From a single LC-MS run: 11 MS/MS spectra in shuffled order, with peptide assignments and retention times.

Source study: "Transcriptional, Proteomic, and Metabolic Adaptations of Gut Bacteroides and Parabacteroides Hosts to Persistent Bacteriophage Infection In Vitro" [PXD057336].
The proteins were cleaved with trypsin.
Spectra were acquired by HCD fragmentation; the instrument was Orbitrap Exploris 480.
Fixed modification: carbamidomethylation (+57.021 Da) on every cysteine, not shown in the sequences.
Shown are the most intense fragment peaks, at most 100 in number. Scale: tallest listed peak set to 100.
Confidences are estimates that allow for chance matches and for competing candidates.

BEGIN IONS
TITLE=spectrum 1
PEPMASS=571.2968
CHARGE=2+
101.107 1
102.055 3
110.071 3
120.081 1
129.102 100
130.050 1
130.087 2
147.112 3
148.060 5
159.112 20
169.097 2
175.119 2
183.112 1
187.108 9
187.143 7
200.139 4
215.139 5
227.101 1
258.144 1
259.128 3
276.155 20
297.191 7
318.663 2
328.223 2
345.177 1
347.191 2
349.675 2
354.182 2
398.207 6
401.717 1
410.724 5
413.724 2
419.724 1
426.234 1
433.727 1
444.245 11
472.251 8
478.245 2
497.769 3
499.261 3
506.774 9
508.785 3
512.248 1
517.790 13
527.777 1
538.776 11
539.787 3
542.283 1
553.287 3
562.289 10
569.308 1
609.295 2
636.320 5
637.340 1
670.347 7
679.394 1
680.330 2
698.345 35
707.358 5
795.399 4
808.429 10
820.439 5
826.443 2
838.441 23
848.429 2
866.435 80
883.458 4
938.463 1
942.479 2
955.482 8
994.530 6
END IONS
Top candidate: SVERPEPAKE - 0.99
Fragment matches: b8 = 866.435, b6 = 698.345, a8 = 838.441, a2 = 159.112, y2 = 276.155, y4 = 444.245, precursor-H2O^2 = 562.289, y7-H2O = 808.429, b2 = 187.108, b4 = 472.251, y8 = 955.482, int(PAK) = 297.191, a6 = 670.347, b7^2 = 398.207, b9 = 994.530, y1 = 148.060, int(AK) = 200.139, b7 = 795.399, y2-NH3 = 259.128, b9^2 = 497.769, imm. E = 102.055, b8-H2O = 848.429, y3 = 347.191, y7 = 826.443, b2-H2O = 169.097, b6^2 = 349.675, y7^2 = 413.724, b6-H2O = 680.330, y8^2 = 478.245, y8-NH3 = 938.463, imm. K = 101.107, y2-H2O = 258.144, y9^2 = 527.777, b5 = 569.308, int(PE) = 227.101, int(ERPE) = 512.248, y1-H2O = 130.050, y4-H2O = 426.234
Elution time: 36.2 minutes

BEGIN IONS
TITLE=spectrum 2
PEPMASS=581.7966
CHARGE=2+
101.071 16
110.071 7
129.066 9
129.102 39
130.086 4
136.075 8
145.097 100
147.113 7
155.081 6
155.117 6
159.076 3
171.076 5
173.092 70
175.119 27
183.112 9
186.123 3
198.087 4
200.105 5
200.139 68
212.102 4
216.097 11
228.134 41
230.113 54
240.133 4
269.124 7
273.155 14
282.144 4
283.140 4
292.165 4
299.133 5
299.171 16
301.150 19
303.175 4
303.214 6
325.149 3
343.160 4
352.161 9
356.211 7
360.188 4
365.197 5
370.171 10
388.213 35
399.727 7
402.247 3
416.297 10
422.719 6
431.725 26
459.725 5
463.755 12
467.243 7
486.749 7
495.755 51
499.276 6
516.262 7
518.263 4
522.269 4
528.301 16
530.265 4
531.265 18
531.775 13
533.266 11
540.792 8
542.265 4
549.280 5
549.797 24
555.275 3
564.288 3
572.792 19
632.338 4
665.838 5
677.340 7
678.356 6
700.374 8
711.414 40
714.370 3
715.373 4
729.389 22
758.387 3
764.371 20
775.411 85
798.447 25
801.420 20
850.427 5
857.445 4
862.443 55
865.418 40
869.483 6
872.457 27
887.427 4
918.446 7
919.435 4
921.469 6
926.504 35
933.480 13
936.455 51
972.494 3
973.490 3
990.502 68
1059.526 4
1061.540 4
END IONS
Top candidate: TAGASPM[Oxidation]DIKR - 0.99
Fragment matches: a2 = 145.097, y6 = 775.411, b2 = 173.092, y9 = 990.502, y7 = 862.443, b3 = 230.113, y9^2 = 495.755, y6-CH4SO = 711.414, y9-CH4SO = 926.504, y6^2 = 388.213, y1 = 175.119, y7^2 = 431.725, y7-CH4SO = 798.447, precursor-CH4SO^2 = 549.797, precursor-H2O^2 = 572.792, b4 = 301.150, int(AG-CO) = 101.071, a4 = 273.155, y8 = 933.480, y9-CH4SO^2 = 463.755, int(GAS) = 216.097, y3 = 416.297, b5-H2O = 370.171, int(AG) = 129.066, y7-CH4SO^2 = 399.727, y9-H2O^2 = 486.749, y8^2 = 467.243, y6-CH4SO^2 = 356.211, y5 = 678.356, y2 = 303.214, y8-CH4SO = 869.483, y7-H2O^2 = 422.719, b2-H2O = 155.081, y10-H2O^2 = 522.269, b3-H2O = 212.102, y10 = 1061.540, b4-H2O = 283.140, int(GAS-H2O) = 198.087, y9-H2O iso1 = 973.490, y9-H2O = 972.494, int(AS) = 159.076, y6-NH3 = 758.387
Elution time: 38.7 minutes

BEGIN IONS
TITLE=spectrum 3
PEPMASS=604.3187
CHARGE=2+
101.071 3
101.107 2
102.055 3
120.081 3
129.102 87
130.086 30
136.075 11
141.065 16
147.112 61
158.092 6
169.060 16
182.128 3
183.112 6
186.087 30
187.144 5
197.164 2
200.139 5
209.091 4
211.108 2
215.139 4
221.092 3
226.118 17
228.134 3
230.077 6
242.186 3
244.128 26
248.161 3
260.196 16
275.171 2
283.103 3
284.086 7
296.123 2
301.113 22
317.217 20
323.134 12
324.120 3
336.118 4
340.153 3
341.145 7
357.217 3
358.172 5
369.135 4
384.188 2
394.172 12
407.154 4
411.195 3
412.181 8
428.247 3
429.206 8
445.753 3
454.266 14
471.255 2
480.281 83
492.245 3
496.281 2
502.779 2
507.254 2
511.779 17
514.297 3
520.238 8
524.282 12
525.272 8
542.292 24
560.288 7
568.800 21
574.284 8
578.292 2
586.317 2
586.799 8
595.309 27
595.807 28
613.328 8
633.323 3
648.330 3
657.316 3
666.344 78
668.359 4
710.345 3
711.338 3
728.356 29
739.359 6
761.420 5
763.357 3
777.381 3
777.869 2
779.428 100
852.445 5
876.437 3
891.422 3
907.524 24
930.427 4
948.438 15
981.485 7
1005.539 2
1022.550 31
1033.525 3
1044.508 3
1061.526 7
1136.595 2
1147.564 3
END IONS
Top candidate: ANDKLADYGLK - 0.99
Fragment matches: y7 = 779.428, y1-H2O = 129.102, y4 = 480.281, y6 = 666.344, y1 = 147.112, y9 = 1022.550, y1-NH3 = 130.086, b2 = 186.087, b7 = 728.356, precursor-NH3^2 = 595.807, y5 = 595.309, int(DK) = 244.128, y8 = 907.524, b5 = 542.292, b3 = 301.113, y10^2 = 568.800, y3 = 317.217, y9^2 = 511.779, b2-NH3 = 169.060, y2 = 260.196, b9 = 948.438, y8^2 = 454.266, b5-H2O = 524.282, imm. Y = 136.075, b4-NH3 = 412.181, b4 = 429.206, b6 = 613.328, y10-NH3^2 = 560.288, b10 = 1061.526, b3-NH3 = 284.086, int(ND) = 230.077, a2 = 158.092, y7-H2O = 761.420, int(NDK) = 358.172, int(ADYG) = 407.154, int(DYG) = 336.118, b9-H2O = 930.427, a5 = 514.297, y6-H2O = 648.330, b4-H2O = 411.195, a10 = 1033.525, y2-H2O = 242.186, int(DKLA) = 428.247, b3-H2O = 283.103, y8-NH3^2 = 445.753, int(YG) = 221.092, b8 = 891.422, b7-H2O = 710.345, y10 = 1136.595, imm. K = 101.107, int(NDKL) = 471.255, y9-H2O^2 = 502.779
Elution time: 54.6 minutes

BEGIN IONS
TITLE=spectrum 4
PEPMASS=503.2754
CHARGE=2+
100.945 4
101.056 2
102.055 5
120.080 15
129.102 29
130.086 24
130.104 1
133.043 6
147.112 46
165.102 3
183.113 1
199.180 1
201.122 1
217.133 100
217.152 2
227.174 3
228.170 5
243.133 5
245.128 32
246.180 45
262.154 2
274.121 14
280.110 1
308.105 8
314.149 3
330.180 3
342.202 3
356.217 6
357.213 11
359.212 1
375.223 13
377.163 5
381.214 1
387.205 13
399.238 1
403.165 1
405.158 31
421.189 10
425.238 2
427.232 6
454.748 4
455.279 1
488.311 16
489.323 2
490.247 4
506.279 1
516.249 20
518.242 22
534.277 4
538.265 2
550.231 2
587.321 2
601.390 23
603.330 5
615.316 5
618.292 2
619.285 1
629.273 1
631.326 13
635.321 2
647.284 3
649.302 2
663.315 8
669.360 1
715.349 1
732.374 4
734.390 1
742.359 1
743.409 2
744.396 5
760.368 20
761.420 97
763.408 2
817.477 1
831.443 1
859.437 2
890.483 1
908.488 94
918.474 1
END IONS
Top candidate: PFCLLEVK - 0.99
Fragment matches: a2 = 217.133, y6 = 761.420, y7 = 908.488, y1 = 147.112, y2 = 246.180, b2 = 245.128, b3 = 405.158, y1-H2O = 129.102, y1-NH3 = 130.086, y5 = 601.390, b4 = 518.242, b6 = 760.368, int(CLLE) = 516.249, y4 = 488.311, imm. F = 120.080, int(CL) = 274.121, b5 = 631.326, y3 = 375.223, int(CLL) = 387.205, y3-H2O = 357.213, int(FCL) = 421.189, int(FC) = 308.105, imm. C(cam) = 133.043, int(LLE) = 356.217, int(LE) = 243.133, imm. E = 102.055, a3 = 377.163, y2-H2O = 228.170, a5 = 603.330, y6-NH3 = 744.396, a6 = 732.374, a4 = 490.247, int(FCLL) = 534.277, y7^2 = 454.748, int(LL) = 227.174, int(LEV) = 342.202, y6-H2O = 743.409, b7 = 859.437, int(LL-CO) = 199.180, y6^2 = 381.214, b6-H2O = 742.359, int(FC-CO) = 280.110, y7-H2O = 890.483, y1-H2O iso1 = 130.104, a7 = 831.443
Elution time: 82.1 minutes

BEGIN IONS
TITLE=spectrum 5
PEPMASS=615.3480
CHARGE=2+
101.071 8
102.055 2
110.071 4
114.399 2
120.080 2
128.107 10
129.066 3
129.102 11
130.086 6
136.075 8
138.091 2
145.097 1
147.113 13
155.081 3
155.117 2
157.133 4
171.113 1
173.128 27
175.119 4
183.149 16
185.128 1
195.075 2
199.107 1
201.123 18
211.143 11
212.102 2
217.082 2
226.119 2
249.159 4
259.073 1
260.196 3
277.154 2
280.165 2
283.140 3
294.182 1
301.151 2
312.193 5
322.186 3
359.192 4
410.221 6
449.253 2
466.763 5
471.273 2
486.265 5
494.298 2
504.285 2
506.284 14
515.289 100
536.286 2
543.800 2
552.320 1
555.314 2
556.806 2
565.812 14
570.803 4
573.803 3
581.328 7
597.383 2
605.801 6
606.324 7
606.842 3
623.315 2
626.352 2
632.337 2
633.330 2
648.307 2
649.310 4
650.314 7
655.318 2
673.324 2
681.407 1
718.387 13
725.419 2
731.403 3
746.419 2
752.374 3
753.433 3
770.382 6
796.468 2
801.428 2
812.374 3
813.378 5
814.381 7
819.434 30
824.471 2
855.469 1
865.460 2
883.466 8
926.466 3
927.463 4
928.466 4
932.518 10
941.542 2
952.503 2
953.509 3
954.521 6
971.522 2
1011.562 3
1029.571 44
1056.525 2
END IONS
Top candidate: VTPLTHSSFLK - 0.98
Fragment matches: y9^2 = 515.289, y9 = 1029.571, y7 = 819.434, a2 = 173.128, b2 = 201.123, int(PL-CO) = 183.149, y10^2 = 565.812, y9-H2O^2 = 506.284, y1 = 147.113, y6 = 718.387, int(PL) = 211.143, y1-H2O = 129.102, y8 = 932.518, y5 = 581.328, y7^2 = 410.221, y1-NH3 = 130.086, y8^2 = 466.763, int(TPL) = 312.193, imm. H = 110.071, y2 = 260.196, y9-H2O = 1011.562, imm. F = 120.080, y4 = 494.298, b3-H2O = 280.165, int(PLTHSS) = 623.315, y10-H2O^2 = 556.806, y7-H2O = 801.428, int(PLTH) = 449.253, int(TP-CO) = 171.113, int(TPL-H2O) = 294.182, int(TP) = 199.107
Elution time: 56.2 minutes

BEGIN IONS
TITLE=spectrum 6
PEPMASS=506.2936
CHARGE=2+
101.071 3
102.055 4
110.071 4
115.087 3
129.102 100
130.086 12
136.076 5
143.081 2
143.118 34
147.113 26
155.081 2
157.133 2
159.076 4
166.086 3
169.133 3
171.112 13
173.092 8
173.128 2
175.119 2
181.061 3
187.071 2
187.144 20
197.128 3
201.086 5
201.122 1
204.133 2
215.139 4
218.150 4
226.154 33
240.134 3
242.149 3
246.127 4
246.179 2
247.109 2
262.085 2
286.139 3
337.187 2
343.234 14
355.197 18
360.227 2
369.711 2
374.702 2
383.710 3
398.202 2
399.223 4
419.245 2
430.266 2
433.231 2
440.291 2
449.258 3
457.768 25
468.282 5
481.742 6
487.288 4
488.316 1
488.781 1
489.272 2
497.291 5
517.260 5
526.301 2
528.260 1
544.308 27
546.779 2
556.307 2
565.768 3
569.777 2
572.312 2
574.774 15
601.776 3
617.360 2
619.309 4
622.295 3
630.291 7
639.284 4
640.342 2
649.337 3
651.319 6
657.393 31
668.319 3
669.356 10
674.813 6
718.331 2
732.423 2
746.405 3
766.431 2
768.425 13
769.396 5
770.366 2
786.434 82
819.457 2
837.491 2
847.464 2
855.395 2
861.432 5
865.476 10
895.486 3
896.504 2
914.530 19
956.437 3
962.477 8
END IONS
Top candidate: PKEIGGSPVK - 0.99
Fragment matches: y1-H2O = 129.102, y8 = 786.434, int(IG-CO) = 143.118, b2 = 226.154, y7 = 657.393, y6 = 544.308, y1 = 147.113, y9^2 = 457.768, y9 = 914.530, b3 = 355.197, y3 = 343.234, y8-H2O = 768.425, int(IG) = 171.112, y1-NH3 = 130.086, b9 = 865.476, b7 = 669.356, precursor-H2O^2 = 497.291, b4 = 468.282, y5 = 487.288, imm. E = 102.055, y9-NH3^2 = 449.258, int(PV) = 197.128, b8^2 = 383.710, int(PV-CO) = 169.133, b3-H2O = 337.187, y4 = 430.266, b8-H2O^2 = 374.702, y2 = 246.179, b9-H2O = 847.464, y6-H2O = 526.301
Elution time: 37.9 minutes

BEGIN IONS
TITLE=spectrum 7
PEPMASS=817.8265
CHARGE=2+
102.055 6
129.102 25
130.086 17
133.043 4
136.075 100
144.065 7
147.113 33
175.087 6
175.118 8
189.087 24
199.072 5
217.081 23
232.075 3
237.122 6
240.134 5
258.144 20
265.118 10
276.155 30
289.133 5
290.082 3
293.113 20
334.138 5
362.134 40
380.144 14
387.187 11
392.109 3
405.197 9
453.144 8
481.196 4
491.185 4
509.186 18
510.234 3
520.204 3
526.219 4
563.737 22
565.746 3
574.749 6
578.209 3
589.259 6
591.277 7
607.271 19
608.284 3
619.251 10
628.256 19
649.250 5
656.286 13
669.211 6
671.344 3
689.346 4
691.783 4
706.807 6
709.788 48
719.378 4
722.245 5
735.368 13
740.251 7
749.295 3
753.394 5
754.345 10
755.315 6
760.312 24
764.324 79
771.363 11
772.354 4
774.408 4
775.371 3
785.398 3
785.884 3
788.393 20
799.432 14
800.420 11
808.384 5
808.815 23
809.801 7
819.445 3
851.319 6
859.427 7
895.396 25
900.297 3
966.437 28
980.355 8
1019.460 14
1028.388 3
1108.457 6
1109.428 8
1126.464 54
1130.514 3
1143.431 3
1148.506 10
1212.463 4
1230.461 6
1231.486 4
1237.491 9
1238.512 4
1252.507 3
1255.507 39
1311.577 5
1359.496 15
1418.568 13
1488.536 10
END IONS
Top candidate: DTYECACKW[Oxidation]EEK - 0.90
Fragment matches: imm. Y = 136.075, y8 = 1126.464, y10^2 = 709.788, b3-H2O = 362.134, y9 = 1255.507, y1 = 147.113, y2 = 276.155, y7 = 966.437, y6 = 895.396, y1-H2O = 129.102, a2 = 189.087, y11^2 = 760.312, precursor-H2O^2 = 808.815, b2 = 217.081, y8^2 = 563.737, y2-H2O = 258.144, int(YE) = 293.113, y9^2 = 628.256, y4 = 607.271, b4 = 509.186, y1-NH3 = 130.086, b10 = 1359.496, b3 = 380.144, y10 = 1418.568, y5 = 735.368, y3-H2O = 387.187, y9-H2O^2 = 619.251, int(TY) = 265.118, b11 = 1488.536, y3 = 405.197, y9-H2O = 1237.491, int(YEC) = 453.144, y8-NH3 = 1109.428, b6 = 740.251, b5 = 669.211, b9 = 1230.461, y8-H2O = 1108.457, int(TY-CO) = 237.122, imm. E = 102.055, y4-H2O = 589.259, b6-H2O = 722.245, int(CK) = 289.133, b2-H2O = 199.072, imm. C(cam) = 133.043, b8 = 1028.388, int(EC) = 290.082, int(CA) = 232.075
Elution time: 42.8 minutes

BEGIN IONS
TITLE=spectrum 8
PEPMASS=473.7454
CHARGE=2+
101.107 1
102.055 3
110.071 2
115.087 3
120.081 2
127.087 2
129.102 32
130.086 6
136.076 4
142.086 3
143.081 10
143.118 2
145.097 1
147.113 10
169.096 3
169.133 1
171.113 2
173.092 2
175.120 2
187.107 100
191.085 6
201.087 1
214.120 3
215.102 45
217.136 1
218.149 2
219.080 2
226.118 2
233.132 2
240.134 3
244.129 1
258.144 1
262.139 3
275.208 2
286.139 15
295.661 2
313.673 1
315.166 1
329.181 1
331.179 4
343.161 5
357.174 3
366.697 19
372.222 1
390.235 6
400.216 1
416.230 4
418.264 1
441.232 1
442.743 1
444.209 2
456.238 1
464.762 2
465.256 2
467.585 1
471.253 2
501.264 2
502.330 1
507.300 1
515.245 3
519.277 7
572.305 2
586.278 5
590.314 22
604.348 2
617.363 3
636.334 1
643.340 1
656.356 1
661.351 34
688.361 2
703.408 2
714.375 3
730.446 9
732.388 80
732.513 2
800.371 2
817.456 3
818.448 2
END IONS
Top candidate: DVAAAEKDK - 0.99
Fragment matches: a2 = 187.107, y7 = 732.388, b2 = 215.102, y6 = 661.351, y1-H2O = 129.102, y5 = 590.314, y7^2 = 366.697, b3 = 286.139, y1 = 147.113, int(AA) = 143.081, y4 = 519.277, y3 = 390.235, y1-NH3 = 130.086, int(AAAE) = 343.161, y6^2 = 331.179, y8^2 = 416.230, int(AA-CO) = 115.087, y2 = 262.139, imm. E = 102.055, b4 = 357.174, y7-H2O = 714.375, int(AAA) = 214.120, int(AEKD) = 444.209, b8 = 800.371, y4-H2O = 501.264, int(VA) = 171.113, int(AE-CO) = 173.092, y5^2 = 295.661, int(VA-CO) = 143.118, y5-H2O = 572.305, y3-H2O = 372.222, y6-H2O = 643.340, a3 = 258.144, imm. K = 101.107, int(AAEK) = 400.216, int(AE) = 201.087, y2-H2O = 244.129, a4 = 329.181
Elution time: 40.2 minutes

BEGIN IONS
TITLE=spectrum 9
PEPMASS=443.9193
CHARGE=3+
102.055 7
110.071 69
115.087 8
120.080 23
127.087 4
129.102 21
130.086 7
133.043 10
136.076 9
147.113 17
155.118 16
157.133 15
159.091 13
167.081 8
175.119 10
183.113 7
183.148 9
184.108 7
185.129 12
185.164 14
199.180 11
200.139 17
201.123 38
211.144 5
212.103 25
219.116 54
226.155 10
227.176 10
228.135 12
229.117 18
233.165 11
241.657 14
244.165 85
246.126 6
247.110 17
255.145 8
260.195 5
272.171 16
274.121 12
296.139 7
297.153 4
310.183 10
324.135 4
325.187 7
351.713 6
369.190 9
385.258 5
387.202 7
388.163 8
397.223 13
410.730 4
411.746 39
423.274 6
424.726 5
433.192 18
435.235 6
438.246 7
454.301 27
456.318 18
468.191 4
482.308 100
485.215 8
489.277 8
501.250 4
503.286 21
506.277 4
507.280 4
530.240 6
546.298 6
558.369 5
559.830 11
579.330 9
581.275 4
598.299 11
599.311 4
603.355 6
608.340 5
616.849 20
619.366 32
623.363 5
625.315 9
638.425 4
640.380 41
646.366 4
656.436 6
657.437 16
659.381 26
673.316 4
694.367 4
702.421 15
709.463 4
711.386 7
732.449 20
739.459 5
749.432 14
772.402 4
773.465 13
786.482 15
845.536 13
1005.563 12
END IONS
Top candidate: PNLCILHPLPR - 0.99
Fragment matches: y4 = 482.308, imm. H = 110.071, y5 = 619.366, b2 = 212.103, y8^2 = 503.286, y10^2 = 616.849, y6 = 732.449, y2 = 272.171, y4^2 = 241.657, y7 = 845.536, y8 = 1005.563, b5 = 598.299, y9^2 = 559.830, y5^2 = 310.183, y1 = 175.119, imm. C(cam) = 133.043, b4 = 485.215, y2-NH3 = 255.145, int(NLC) = 388.163, b6 = 711.386, a2 = 184.108, precursor-NH3^3 = 438.246, b3 = 325.187, int(LCI) = 387.202, y7^2 = 423.274, y3 = 385.258, y10-NH3^2 = 608.340, b7^2 = 424.726, b5-NH3 = 581.275, b4-NH3 = 468.191, int(NLCI) = 501.250
Elution time: 63.7 minutes

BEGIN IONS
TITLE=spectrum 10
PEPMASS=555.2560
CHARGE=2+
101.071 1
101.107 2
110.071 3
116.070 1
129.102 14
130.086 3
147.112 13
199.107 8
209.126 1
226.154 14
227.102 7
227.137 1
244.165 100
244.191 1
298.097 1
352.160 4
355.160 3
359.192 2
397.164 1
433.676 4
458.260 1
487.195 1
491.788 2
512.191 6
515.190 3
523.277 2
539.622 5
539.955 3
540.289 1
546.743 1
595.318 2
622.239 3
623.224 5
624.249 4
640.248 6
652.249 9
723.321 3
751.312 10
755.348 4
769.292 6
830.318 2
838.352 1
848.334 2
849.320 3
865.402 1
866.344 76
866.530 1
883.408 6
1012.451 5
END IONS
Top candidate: PEQCHVDPK - 0.99
Fragment matches: y2 = 244.165, b7 = 866.344, y1-H2O = 129.102, y2-H2O = 226.154, y1 = 147.112, b6 = 751.312, b5 = 652.249, a2 = 199.107, b2 = 227.102, y7 = 883.408, int(CHVD) = 512.191, y8 = 1012.451, b7^2 = 433.676, int(HVD) = 352.160, y6 = 755.348, b3 = 355.160, b4 = 515.190, imm. H = 110.071, y1-NH3 = 130.086, a6 = 723.321, b7-NH3 = 849.320, y3 = 359.192, imm. K = 101.107, y5 = 595.318, b7-H2O = 848.334, int(CH) = 298.097, a7 = 838.352, a4 = 487.195, y4 = 458.260, int(CHV) = 397.164, imm. Q = 101.071, y7-H2O = 865.402, y2-NH3 = 227.137, precursor-NH3^2 = 546.743
Elution time: 34.5 minutes

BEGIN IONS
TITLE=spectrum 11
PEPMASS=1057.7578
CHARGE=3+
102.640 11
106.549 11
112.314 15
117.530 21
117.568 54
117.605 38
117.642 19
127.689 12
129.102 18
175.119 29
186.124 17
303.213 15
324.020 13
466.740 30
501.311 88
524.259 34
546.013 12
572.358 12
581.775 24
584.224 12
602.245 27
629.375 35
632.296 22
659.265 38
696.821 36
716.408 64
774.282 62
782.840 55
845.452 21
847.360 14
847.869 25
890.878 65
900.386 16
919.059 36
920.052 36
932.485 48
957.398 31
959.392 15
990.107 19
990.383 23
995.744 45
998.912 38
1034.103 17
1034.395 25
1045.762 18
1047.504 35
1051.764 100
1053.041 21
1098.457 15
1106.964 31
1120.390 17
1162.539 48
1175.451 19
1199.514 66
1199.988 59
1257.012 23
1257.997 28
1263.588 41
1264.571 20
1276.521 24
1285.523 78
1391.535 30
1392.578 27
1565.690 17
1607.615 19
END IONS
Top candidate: ADDDGKGN[Deamidated]GQTDTDSEGDETDDSESGAPTKR - 0.90
Fragment matches: precursor-H2O^3 = 1051.764, y4 = 501.311, y25^2 = 1285.523, y23^2 = 1199.514, y17^2 = 890.878, y7 = 716.408, b8 = 774.282, y15^2 = 782.840, y11 = 1162.539, y9 = 932.485, y29^3 = 995.744, y12 = 1263.588, y19^2 = 998.912, b7 = 659.265, y13^2 = 696.821, y6 = 629.375, y10 = 1047.504, y10^2 = 524.259, y28^3 = 957.398, y21^2 = 1106.964, b14 = 1391.535, y9^2 = 466.740, y1 = 175.119, b6 = 602.245, y16^2 iso1 = 847.869, y11^2 = 581.775, y25-H2O^2 = 1276.521, y24^2 = 1257.012, y12^2 = 632.296, y8 = 845.452, b16 = 1607.615, b12 = 1175.451, int(GK) = 186.124, b22^2 = 1120.390, y2 = 303.213, y21-NH3^2 = 1098.457, y16^2 = 847.360, y5 = 572.358, b6-H2O = 584.224
Elution time: 32.3 minutes